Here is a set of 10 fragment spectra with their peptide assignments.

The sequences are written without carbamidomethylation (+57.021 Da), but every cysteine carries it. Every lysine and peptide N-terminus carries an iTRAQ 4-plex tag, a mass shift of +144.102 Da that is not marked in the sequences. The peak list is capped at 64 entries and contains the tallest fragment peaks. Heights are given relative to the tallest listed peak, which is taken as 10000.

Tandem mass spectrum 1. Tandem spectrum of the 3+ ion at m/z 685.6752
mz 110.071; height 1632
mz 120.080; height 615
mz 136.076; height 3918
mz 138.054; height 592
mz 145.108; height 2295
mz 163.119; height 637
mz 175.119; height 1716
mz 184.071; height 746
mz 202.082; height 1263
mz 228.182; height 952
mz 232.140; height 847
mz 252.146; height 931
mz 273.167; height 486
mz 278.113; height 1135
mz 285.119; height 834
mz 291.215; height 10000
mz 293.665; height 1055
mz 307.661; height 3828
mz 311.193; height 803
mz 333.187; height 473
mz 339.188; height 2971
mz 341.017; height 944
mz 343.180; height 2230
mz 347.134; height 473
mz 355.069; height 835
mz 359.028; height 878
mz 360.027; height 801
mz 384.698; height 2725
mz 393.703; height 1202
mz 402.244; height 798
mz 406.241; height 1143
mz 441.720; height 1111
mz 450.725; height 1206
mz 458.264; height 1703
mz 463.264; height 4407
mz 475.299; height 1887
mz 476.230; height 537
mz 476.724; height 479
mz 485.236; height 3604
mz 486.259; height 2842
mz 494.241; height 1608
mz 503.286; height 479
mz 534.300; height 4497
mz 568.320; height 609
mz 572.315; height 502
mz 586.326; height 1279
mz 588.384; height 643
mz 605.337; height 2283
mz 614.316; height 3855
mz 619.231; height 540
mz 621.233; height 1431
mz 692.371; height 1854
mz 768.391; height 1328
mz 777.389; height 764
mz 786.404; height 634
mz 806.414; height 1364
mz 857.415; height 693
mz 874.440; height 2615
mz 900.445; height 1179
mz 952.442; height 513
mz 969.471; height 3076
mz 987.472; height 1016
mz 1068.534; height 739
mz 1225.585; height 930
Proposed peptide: GHFQATNSVYNSAAGDK
Reliability: 99%
Could also be: none
Fragment matches: imm(H) at 110.071; imm(F) at 120.080; imm(Y) at 136.076; intact tag at 145.108; int(NS-H2O) at 184.071; int(NS) at 202.082; int(YN) at 278.113; y1 at 291.215; b4²⁺ at 307.661; a2 at 311.193; b2 at 339.188; b5²⁺ at 343.180; b6-H2O²⁺ at 384.698; b6²⁺ at 393.703; y2 at 406.241; b7-H2O²⁺ at 441.720; b7²⁺ at 450.725; a3 at 458.264; y3 at 463.264; y8-H2O²⁺ at 476.230; y8-NH3²⁺ at 476.724; y8²⁺ at 485.236; b3 at 486.259; b8²⁺ at 494.241; y4 at 534.300; y5 at 605.337; b4 at 614.316; y6 at 692.371; b6-H2O at 768.391; b6 at 786.404; y7 at 806.414; b7 at 900.445; y8-NH3 at 952.442; y8 at 969.471; b8 at 987.472; y9 at 1068.534

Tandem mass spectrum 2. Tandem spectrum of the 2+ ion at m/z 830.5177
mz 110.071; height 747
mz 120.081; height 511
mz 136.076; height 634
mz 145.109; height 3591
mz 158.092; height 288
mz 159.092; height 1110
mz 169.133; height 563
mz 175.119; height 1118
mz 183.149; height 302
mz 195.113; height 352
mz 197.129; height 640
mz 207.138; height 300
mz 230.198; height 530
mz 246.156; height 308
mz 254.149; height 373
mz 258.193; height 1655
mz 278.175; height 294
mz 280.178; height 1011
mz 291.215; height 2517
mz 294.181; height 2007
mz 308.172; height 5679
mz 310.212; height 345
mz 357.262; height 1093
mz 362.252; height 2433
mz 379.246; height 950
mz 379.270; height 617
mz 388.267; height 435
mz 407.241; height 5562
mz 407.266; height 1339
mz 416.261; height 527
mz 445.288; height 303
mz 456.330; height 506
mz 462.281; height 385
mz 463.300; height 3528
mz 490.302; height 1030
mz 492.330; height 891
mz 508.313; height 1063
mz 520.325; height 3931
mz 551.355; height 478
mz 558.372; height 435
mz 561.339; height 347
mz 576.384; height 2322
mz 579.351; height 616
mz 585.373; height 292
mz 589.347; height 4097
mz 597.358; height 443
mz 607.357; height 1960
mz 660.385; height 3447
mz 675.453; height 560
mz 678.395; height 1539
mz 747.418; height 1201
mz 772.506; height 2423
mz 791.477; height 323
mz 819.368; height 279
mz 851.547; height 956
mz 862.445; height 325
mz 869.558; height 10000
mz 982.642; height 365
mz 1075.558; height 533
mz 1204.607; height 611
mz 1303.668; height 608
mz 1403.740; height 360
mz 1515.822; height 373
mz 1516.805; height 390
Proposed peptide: YVISAIPPVLTAK
Reliability: 99%
Could also be: none
Fragment matches: imm(Y) at 136.076; intact tag at 145.109; int(PV-CO) at 169.133; int(PP) at 195.113; int(PV) at 197.129; a1 at 280.178; y1 at 291.215; int(PPV) at 294.181; b1 at 308.172; int(PVL) at 310.212; y2 at 362.252; a2 at 379.246; b2 at 407.241; int(IPPV) at 407.266; y3-H2O at 445.288; y3 at 463.300; a3 at 492.330; int(PPVLT) at 508.313; b3 at 520.325; y4-H2O at 558.372; y4 at 576.384; int(PPVLTA) at 579.351; b4-H2O at 589.347; b4 at 607.357; b5-H2O at 660.385; y5 at 675.453; b5 at 678.395; y6 at 772.506; b6 at 791.477; y7-H2O at 851.547; y7 at 869.558; y8 at 982.642

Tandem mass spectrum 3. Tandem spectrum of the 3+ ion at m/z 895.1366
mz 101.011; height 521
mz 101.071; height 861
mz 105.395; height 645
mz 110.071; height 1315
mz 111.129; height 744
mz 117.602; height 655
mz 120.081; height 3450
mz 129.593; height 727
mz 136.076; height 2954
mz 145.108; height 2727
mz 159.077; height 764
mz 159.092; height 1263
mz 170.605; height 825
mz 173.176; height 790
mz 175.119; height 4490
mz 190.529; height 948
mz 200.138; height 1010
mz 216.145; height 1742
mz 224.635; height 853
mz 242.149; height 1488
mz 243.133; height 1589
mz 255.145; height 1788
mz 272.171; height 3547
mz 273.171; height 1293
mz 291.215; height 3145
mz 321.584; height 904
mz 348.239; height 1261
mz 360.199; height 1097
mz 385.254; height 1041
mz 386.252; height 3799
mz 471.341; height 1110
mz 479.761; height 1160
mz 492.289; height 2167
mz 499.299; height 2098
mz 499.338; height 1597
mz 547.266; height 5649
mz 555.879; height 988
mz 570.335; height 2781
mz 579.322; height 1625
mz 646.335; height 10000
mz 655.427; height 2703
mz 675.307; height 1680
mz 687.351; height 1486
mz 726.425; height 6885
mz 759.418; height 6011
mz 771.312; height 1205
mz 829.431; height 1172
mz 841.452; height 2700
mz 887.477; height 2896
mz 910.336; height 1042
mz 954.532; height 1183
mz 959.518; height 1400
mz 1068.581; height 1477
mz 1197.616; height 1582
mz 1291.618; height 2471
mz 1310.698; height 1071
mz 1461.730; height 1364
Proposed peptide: CLEVLQASDNVLENLDGVANLPR
Reliability: 99%
Could also be: none
Fragment matches: imm(Q) at 101.071; intact tag at 145.108; int(AS) at 159.077; y1 at 175.119; int(LQ) at 242.149; int(LE) at 243.133; y2-NH3 at 255.145; y2 at 272.171; y3 at 385.254; y4 at 499.299; b3 at 547.266; y5 at 570.335; b4 at 646.335; y7 at 726.425; b5 at 759.418; y8 at 841.452; b6 at 887.477; y9 at 954.532; y10 at 1068.581; y11 at 1197.616; y12 at 1310.698

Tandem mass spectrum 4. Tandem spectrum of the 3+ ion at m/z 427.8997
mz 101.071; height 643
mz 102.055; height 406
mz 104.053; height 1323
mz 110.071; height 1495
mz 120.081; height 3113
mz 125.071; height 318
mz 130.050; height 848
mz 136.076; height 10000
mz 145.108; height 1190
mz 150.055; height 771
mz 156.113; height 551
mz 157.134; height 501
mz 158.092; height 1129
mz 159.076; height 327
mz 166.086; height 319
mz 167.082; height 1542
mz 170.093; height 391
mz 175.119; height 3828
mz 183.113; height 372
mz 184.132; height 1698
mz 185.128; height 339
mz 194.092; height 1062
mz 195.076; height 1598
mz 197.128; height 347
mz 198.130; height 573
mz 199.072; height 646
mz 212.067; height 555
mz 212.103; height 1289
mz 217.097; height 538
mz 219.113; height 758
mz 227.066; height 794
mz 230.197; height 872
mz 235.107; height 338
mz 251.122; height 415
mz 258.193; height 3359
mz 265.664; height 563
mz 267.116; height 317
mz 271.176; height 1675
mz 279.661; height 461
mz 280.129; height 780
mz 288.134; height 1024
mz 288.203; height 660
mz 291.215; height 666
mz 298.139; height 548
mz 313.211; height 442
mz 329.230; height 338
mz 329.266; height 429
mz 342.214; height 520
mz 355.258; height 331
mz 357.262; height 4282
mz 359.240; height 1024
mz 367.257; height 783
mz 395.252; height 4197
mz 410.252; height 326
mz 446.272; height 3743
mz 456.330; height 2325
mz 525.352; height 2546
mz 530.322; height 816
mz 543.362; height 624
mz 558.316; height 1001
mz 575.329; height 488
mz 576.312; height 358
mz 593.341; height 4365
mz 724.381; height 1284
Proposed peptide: LHYMFSALR
Reliability: 99%
Could also be: none
Fragment matches: imm(M) at 104.053; imm(H) at 110.071; imm(F) at 120.081; imm(Y) at 136.076; intact tag at 145.108; int(AL-CO) at 157.134; y1-NH3 at 158.092; int(SA) at 159.076; y1 at 175.119; int(AL) at 185.128; b2²⁺ at 198.130; int(FS-H2O) at 217.097; a1 at 230.197; int(FS) at 235.107; b1 at 258.193; y2-NH3 at 271.176; b3²⁺ at 279.661; y2 at 288.203; y3-NH3 at 342.214; y3 at 359.240; a2 at 367.257; b2 at 395.252; y4 at 446.272; a3 at 530.322; b3 at 558.316; y5-H2O at 575.329; y5-NH3 at 576.312; y5 at 593.341; y6 at 724.381

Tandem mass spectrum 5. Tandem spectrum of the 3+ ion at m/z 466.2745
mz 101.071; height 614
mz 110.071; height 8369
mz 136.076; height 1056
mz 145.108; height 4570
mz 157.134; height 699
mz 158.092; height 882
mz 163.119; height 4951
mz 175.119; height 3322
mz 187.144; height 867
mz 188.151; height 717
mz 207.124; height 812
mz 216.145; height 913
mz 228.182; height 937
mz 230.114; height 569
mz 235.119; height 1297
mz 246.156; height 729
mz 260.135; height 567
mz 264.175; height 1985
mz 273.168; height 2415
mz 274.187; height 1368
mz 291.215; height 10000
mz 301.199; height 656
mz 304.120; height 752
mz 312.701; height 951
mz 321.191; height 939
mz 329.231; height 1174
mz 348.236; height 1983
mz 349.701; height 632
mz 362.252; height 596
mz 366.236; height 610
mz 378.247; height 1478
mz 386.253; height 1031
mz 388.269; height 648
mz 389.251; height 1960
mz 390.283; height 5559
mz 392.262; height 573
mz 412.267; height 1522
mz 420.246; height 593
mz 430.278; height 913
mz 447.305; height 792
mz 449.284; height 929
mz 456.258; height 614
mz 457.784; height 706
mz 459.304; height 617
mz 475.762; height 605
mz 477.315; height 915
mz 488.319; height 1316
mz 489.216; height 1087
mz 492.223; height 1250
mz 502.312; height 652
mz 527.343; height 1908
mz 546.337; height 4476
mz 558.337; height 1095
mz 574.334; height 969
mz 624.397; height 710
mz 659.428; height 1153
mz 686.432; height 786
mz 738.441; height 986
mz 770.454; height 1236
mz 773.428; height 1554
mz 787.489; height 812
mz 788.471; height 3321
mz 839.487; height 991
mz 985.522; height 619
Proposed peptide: ALTQTGGPHVK
Reliability: 99%
Could also be: none
Fragment matches: imm(Q) at 101.071; imm(H) at 110.071; intact tag at 145.108; a1 at 188.151; int(PH-CO) at 207.124; b1 at 216.145; int(TQ) at 230.114; int(PH) at 235.119; y3²⁺ at 264.175; y1-NH3 at 274.187; y1 at 291.215; y4²⁺ at 312.701; b2 at 329.231; y2 at 390.283; b3-H2O at 412.267; y7²⁺ at 420.246; b3 at 430.278; y8-NH3²⁺ at 475.762; y3 at 527.343; b4 at 558.337; y4 at 624.397; y6 at 738.441; b7 at 773.428; y7 at 839.487

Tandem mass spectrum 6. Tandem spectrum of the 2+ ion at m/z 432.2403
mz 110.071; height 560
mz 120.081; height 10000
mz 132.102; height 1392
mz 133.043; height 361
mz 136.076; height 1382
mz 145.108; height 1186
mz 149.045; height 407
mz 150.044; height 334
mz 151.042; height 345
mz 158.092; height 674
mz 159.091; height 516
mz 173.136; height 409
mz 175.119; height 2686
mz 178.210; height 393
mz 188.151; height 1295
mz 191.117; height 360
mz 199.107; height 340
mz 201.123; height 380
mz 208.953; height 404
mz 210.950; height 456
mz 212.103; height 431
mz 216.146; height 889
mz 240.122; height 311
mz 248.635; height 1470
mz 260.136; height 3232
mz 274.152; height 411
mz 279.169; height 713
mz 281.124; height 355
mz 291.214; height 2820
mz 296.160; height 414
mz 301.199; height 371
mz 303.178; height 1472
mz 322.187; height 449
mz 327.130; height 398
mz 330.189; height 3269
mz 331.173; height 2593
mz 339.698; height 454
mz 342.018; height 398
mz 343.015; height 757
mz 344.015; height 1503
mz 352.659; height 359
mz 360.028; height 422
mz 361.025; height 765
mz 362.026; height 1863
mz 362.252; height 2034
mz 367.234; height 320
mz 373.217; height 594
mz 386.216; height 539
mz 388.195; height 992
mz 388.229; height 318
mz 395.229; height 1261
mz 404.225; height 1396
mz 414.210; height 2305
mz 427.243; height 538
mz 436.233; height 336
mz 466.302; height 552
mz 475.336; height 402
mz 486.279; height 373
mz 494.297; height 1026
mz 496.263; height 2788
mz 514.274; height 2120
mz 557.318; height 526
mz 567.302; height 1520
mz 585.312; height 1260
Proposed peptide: ANPSAFL
Reliability: 95%
Could also be: none
Fragment matches: imm(F) at 120.081; y1 at 132.102; intact tag at 145.108; a1 at 188.151; b1 at 216.146; y2 at 279.169; b2 at 330.189; b3 at 427.243; a4 at 486.279; b4-H2O at 496.263; b4 at 514.274; a5 at 557.318; b5-H2O at 567.302; b5 at 585.312

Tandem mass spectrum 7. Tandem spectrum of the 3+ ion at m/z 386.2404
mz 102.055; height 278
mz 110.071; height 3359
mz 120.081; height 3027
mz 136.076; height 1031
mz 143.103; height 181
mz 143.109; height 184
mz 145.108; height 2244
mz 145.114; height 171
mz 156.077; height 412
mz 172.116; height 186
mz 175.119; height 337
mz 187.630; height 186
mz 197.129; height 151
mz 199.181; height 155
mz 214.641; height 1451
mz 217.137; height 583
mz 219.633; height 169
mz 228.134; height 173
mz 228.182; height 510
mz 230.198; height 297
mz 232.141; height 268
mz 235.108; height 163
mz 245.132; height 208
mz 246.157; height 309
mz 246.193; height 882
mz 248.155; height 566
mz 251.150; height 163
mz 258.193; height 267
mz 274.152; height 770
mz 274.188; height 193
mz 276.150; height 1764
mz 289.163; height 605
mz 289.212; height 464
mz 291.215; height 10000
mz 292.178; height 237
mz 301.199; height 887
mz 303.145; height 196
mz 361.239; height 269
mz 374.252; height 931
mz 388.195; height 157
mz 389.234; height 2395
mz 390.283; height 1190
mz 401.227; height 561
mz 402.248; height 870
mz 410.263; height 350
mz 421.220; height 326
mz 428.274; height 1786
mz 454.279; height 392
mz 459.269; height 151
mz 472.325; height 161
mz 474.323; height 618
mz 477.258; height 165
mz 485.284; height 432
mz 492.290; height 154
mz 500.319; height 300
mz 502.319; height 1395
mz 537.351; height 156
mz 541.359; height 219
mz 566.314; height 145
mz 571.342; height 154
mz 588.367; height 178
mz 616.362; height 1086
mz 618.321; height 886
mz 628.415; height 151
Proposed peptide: MLLNLHK
Reliability: 99%
Could also be: none
Fragment matches: imm(H) at 110.071; intact tag at 145.108; y2²⁺ at 214.641; int(LN) at 228.134; a1 at 248.155; int(LH) at 251.150; y1-NH3 at 274.188; b1 at 276.150; y1 at 291.215; a2 at 361.239; b2 at 389.234; y2-H2O at 410.263; y2 at 428.274; a3 at 474.323; b3 at 502.319; y3 at 541.359; a4 at 588.367; b4 at 616.362

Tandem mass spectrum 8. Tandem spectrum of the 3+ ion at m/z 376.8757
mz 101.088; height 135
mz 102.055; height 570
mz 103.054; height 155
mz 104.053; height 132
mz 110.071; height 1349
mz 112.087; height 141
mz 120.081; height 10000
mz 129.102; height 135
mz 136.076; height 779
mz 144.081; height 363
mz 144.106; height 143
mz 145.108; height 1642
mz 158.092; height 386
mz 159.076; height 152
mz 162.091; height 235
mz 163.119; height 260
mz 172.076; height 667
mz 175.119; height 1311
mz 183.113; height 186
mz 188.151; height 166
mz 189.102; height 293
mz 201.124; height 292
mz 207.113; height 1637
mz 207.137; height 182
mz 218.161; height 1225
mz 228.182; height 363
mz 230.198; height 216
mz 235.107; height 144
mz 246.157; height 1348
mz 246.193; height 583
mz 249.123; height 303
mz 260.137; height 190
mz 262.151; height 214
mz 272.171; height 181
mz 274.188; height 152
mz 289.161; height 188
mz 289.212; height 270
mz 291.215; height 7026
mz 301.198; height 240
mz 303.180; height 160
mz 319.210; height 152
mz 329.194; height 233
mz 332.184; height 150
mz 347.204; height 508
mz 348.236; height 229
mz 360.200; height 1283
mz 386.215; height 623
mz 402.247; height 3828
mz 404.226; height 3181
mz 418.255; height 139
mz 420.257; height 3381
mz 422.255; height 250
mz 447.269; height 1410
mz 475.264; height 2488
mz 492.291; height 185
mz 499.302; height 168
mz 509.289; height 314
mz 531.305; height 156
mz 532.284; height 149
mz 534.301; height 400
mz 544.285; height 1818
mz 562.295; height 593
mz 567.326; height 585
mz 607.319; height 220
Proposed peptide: TTGASFEK
Reliability: 99%
Could also be: none
Fragment matches: imm(E) at 102.055; imm(F) at 120.081; intact tag at 145.108; int(TG) at 159.076; int(SF-CO) at 207.113; a1 at 218.161; int(SF) at 235.107; b1 at 246.157; y1-NH3 at 274.188; y1 at 291.215; a2 at 319.210; b2-H2O at 329.194; b2 at 347.204; b3-H2O at 386.215; y2-H2O at 402.247; b3 at 404.226; y2 at 420.257; a4 at 447.269; b4 at 475.264; a5 at 534.301; b5-H2O at 544.285; b5 at 562.295; y3 at 567.326

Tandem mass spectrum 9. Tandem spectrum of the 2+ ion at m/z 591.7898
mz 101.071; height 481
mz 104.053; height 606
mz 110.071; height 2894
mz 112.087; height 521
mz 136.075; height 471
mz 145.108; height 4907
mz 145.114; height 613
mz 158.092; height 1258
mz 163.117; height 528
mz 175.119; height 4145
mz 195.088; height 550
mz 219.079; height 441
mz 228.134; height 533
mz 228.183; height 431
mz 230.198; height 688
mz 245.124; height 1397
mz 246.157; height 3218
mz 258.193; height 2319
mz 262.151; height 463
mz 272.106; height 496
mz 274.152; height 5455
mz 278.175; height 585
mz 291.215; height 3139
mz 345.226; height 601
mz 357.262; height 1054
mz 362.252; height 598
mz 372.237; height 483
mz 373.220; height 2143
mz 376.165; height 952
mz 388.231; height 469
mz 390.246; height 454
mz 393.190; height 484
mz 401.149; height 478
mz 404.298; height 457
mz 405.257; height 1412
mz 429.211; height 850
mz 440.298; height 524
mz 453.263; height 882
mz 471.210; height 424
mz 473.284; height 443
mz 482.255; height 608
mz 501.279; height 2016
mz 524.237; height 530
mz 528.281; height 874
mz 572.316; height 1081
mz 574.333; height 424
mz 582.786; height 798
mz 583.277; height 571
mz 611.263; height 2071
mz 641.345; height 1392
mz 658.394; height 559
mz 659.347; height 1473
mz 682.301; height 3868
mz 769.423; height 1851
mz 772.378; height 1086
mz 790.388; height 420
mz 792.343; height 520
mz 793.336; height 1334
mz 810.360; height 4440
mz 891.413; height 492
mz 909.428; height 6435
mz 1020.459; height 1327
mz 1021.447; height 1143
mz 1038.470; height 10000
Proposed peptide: EVQASMMSR
Reliability: 99%
Could also be: none
Fragment matches: imm(Q) at 101.071; imm(M) at 104.053; imm(R-NH3) at 112.087; intact tag at 145.108; y1-NH3 at 158.092; y1 at 175.119; int(SM) at 219.079; int(VQ) at 228.134; y2-NH3 at 245.124; a1 at 246.157; y2 at 262.151; b1 at 274.152; a2 at 345.226; b2 at 373.220; y3-NH3 at 376.165; y3 at 393.190; a3 at 473.284; b3 at 501.279; y4 at 524.237; b4 at 572.316; prec-H2O²⁺ at 582.786; prec-NH3²⁺ at 583.277; y5 at 611.263; b5 at 659.347; y6 at 682.301; b6-H2O at 772.378; b6 at 790.388; y7-H2O at 792.343; y7-NH3 at 793.336; y7 at 810.360; y8-H2O at 891.413; y8 at 909.428

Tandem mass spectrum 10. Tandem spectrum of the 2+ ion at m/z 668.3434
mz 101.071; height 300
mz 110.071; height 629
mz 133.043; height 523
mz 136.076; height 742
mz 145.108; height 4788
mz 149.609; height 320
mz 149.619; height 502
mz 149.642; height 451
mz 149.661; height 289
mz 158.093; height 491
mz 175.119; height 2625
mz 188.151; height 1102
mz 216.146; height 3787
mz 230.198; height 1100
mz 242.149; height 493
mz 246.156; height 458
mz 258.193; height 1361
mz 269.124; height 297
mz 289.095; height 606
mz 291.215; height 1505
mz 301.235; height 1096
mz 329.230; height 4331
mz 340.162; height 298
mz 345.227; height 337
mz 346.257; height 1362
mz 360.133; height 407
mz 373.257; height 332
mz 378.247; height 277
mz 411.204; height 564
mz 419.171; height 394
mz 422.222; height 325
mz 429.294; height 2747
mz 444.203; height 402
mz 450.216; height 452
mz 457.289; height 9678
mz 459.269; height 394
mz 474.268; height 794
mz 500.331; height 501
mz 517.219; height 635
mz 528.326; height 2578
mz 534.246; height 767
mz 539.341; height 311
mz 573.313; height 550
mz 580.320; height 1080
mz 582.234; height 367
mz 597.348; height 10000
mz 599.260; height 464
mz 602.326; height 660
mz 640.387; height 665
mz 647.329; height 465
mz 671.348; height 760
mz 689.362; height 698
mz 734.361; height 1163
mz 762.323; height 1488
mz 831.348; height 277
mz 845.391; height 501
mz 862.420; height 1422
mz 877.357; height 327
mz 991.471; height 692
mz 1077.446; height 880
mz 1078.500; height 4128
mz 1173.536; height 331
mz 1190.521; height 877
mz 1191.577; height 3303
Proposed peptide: ISEQSICQAR
Reliability: 99%
Could also be: none
Fragment matches: imm(Q) at 101.071; imm(C(cam)) at 133.043; intact tag at 145.108; y1-NH3 at 158.093; y1 at 175.119; a1 at 230.198; y2 at 246.156; b1 at 258.193; b2 at 345.227; int(CQA) at 360.133; b3 at 474.268; y4-NH3 at 517.219; y4 at 534.246; b4 at 602.326; y5 at 647.329; b5-H2O at 671.348; b5 at 689.362; y6 at 734.361; y7-NH3 at 845.391; y7 at 862.420; y8 at 991.471; y9 at 1078.500

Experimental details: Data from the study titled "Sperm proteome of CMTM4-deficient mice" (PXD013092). Sample: Mus musculus. Recorded for this sample: material: sperm; itraq mix: Cmtm4 knockout and wild type. Digestion of the proteins employed trypsin. MS/MS acquired on Q Exactive.